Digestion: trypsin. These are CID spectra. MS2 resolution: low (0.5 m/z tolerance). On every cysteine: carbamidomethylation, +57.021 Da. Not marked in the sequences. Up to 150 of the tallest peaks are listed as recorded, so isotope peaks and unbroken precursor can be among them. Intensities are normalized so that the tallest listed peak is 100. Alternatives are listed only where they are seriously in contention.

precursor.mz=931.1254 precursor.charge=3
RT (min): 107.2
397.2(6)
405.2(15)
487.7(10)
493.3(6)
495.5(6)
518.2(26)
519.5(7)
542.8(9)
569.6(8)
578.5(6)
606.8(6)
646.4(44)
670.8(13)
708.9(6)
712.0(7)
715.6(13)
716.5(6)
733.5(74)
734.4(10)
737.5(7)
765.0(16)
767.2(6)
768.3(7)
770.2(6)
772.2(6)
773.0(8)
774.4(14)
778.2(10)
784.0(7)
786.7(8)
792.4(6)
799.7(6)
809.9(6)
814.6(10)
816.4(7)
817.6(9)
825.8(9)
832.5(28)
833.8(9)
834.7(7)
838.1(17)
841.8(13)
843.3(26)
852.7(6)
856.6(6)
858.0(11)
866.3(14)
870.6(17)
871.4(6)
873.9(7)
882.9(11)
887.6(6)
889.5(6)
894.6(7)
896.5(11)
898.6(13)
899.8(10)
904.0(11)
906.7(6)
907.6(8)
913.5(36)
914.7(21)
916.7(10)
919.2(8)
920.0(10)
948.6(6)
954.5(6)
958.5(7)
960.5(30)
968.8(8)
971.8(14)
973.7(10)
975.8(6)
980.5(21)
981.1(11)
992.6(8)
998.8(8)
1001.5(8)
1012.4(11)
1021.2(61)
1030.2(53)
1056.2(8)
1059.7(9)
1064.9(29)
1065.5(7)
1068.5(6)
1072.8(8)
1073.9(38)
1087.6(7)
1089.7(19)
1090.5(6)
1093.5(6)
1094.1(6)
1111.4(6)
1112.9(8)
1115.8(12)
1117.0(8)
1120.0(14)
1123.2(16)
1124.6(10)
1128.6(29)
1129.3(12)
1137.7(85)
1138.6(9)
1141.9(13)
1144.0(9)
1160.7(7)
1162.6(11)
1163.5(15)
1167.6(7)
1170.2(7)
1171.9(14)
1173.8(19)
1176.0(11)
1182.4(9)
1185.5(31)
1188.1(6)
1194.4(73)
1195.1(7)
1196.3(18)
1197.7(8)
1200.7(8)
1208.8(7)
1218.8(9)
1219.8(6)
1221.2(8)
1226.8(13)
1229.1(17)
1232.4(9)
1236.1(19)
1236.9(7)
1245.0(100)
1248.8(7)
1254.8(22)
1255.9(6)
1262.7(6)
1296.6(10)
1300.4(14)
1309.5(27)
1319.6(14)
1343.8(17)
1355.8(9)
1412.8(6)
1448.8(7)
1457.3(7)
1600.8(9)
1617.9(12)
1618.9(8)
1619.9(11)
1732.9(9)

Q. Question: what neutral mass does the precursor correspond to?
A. (m/z − 1.00728) × 3 = 2790.354 Da.

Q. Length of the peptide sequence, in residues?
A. 24 residues long.

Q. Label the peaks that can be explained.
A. 405.2: y3 +TER, 518.2: y4 +L, 646.4: y5 +Q, 733.5: y6 +S, 832.5: y7 +V, 960.5: y8 +Q, 1089.7: y9 +E, 1218.8: y10 +E, 1319.6: y11 +T, 1448.8: y12 +E, 1141.9: y20^2, 1001.5: b8, 1173.8: b10 +TA, 1343.8: b12 +GI, 916.7: b16^2, 980.5: b17^2 +Q, 1030.2: b18^2 +V, 1073.9: b19^2 +S, 1137.7: b20^2 +Q, 1194.4: b21^2 +L, 1245.0: b22^2 +T, 1309.5: b23^2 +E, 814.6: y7-18, 1200.7: y10-18, 493.3: b4-17, 1021.2: b18-18^2, 1300.4: b23-18^2, 734.4: y6 iso1, 1219.8: y10 iso1

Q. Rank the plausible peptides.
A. MIHQNTIYTAGIETEEQVSQLTER (prob. 99%)

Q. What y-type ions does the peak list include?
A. y3, y4, y5, y6, y7, y8, y9, y10, y11, y12 and y20.

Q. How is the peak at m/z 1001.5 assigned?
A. That's b8 at m/z 1001.5, in other words the first 8 residues (MIHQNTIY), charge 1+.

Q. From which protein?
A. Uncharacterized protein (NWMN_1990, A0A0H3KE34), residues 1 to 24.